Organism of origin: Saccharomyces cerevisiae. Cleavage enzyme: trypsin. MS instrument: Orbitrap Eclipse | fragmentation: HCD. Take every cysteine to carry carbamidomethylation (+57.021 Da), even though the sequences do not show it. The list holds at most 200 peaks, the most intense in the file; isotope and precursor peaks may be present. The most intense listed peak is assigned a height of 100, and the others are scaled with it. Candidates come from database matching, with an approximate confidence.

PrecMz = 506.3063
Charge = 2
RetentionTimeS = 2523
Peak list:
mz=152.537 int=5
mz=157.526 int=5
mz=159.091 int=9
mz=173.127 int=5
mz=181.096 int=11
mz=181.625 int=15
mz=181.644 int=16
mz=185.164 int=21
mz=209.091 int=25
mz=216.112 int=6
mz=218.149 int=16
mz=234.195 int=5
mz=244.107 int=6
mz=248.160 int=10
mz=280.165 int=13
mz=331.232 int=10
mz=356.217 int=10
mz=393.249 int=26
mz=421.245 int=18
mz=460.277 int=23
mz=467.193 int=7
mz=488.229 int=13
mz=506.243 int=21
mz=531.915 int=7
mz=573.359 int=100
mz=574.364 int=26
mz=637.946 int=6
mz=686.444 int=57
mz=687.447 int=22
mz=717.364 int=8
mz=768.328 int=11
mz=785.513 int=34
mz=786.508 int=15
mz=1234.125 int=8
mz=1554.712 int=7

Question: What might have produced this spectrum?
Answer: EPVILEIAK (confident, 99%)

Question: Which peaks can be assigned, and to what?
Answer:
209.091  b2-H2O
218.149  y2
331.232  y3
356.217  ILE internal
421.245  b4-H2O
460.277  y4
573.359  y5
574.364  y5 isotope
686.444  y6
687.447  y6 isotope
785.513  y7

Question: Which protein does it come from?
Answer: Glycerol 2-dehydrogenase (NADP(+)) (GCY1, P14065), residues 232 to 240.

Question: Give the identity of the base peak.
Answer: m/z 573.359 is identified as y5, representing the last 5 residues (LEIAK), charge 1+.

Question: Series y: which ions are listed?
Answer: y2, y3, y4, y5, y6 and y7.

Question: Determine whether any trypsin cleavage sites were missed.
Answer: The peptide contains none.